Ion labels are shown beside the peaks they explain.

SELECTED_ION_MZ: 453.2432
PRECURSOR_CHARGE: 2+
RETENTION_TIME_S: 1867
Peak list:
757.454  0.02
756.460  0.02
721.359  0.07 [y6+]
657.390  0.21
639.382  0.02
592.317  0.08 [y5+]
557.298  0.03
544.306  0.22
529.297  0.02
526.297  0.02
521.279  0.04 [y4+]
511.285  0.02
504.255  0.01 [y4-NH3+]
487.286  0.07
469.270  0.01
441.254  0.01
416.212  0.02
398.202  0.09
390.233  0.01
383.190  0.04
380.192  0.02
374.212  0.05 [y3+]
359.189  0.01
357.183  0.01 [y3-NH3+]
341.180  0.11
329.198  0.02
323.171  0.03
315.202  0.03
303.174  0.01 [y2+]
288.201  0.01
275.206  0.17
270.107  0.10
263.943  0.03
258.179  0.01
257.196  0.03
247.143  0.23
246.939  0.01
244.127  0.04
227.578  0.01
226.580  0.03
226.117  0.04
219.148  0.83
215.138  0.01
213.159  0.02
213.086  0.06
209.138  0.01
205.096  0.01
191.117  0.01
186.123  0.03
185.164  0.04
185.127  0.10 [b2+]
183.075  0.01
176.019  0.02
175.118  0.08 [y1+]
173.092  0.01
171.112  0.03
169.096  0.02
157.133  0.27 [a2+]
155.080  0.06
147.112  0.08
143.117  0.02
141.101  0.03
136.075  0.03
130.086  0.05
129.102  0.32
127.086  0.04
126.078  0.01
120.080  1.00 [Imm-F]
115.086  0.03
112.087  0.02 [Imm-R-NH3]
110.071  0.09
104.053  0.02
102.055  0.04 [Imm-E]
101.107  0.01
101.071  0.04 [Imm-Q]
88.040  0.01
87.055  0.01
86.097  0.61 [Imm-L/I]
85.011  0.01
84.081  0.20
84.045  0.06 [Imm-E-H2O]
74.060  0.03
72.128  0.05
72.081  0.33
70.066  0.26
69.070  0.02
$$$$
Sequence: ALEAFAQR (prob. 99%)
Mods: none
Calculated mass: 904.4767 Da
Mass error: -5.3 ppm
Intensity explained: 35%
Backbone bonds with an ion: 6 of 7
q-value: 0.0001
Protein: Csm6 6H domain-containing protein (NITMOv2_4618, A0A0K2GJ71)
Species: Nitrospira moscoviensis
Order not fixed by the main ion series: A1-L2

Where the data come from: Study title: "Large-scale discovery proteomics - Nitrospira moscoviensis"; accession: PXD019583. Taxonomy: Nitrospira moscoviensis. Sample conditions: run type: fraction series; strain: M-1; genome: NZ_CP011801.1; material: cells; medium: NOB mineral salts medium with nitrite; setting: membrane bioreactor, steady state; extract: soluble protein fraction, high pH reversed-phase fractionated; fraction: high pH fraction 4. The proteins were cleaved with trypsin. Instrument | Q Exactive.